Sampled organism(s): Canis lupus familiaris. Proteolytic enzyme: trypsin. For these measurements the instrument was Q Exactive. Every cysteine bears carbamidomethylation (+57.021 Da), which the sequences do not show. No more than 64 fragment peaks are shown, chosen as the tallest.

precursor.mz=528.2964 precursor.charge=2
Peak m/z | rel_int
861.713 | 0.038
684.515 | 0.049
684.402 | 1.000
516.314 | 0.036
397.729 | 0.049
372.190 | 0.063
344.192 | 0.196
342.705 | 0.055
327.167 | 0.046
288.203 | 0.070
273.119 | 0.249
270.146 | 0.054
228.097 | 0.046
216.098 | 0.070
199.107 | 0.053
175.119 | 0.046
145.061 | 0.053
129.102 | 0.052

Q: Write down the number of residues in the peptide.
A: Residue count: 11.

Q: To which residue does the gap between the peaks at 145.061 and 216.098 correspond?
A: The gap equals 71.037 and corresponds to alanine (A), which has a residue mass of 71.037.

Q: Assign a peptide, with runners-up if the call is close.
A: SGAGVPAVELR
Estimated confidence: 0.99

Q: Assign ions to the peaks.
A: 175.119: y(1) | 288.203: y(2) | 516.314: y(4) | 684.402: y(6) | 342.705: y(6)++ | 145.061: b(2) | 216.098: b(3) | 273.119: b(4) | 372.190: b(5) | 344.192: a(5)

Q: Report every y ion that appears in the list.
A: y1, y2, y4 and y6.

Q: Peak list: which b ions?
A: b2, b3, b4 and b5.